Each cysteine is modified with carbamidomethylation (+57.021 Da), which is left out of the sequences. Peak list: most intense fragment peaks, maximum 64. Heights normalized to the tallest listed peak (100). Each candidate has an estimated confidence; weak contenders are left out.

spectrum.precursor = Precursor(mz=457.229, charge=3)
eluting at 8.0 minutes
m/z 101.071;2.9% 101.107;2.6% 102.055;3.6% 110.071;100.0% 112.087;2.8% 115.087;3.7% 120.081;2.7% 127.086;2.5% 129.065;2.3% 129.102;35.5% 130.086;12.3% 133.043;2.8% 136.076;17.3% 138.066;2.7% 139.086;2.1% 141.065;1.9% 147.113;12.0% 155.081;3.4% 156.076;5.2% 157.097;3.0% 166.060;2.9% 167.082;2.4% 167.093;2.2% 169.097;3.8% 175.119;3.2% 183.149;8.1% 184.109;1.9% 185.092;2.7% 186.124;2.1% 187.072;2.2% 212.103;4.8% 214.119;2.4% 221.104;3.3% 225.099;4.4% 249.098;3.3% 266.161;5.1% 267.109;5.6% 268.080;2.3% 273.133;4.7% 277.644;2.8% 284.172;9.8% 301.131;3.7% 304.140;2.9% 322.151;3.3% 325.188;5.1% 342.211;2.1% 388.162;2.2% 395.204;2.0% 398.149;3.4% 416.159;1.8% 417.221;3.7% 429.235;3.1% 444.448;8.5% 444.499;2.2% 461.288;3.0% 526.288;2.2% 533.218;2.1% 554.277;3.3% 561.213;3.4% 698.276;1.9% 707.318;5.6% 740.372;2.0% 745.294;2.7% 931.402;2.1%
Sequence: KVNPSHYMEHK
Match probability: 0.99
Competing matches: none
Modifications: none
Formula: C60H92N18O17S
Theoretical neutral mass: 1368.6609 Da
Intensity explained: 74%
Protein: Alpha-aminoadipic semialdehyde synthase (CLF_107394, G7YGQ7)
Position in protein: 279-289
Neutral mass: 1368.665 Da
Specificity: one end was not made by the enzyme
Peaks accounted for: 101.107 (a1); 102.055 (imm(E)); 110.071 (imm(H)); 129.102 (y1-H2O); 130.086 (y1-NH3); 136.076 (imm(Y)); 147.113 (y1); 157.097 (int(PS-CO)); 167.082 (int(PS-H2O)); 184.109 (int(NP-CO)); 185.092 (int(PS)); 186.124 (int(VN-CO)); 212.103 (int(NP)); 214.119 (int(VN)); 225.099 (int(SH)); 249.098 (int(EH-H2O)); 266.161 (y2-H2O); 267.109 (int(EH)); 273.133 (int(HY-CO)); 284.172 (y2); 301.131 (int(HY)); 304.140 (int(PSH-H2O)); 322.151 (int(PSH)); 325.188 (b3-NH3); 342.211 (b3); 388.162 (int(SHY)); 395.204 (y3-H2O); 398.149 (int(MEH)); 526.288 (b5); 561.213 (int(HYME)); 707.318 (y5); 745.294 (int(PSHYME)); 931.402 (y7)

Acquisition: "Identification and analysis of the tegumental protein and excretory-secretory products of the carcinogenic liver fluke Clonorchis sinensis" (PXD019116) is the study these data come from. The study covers Rattus norvegicus and Clonorchis sinensis. The sample: time: adult stage. The proteins were cleaved with trypsin. The instrument used was LTQ Orbitrap Elite.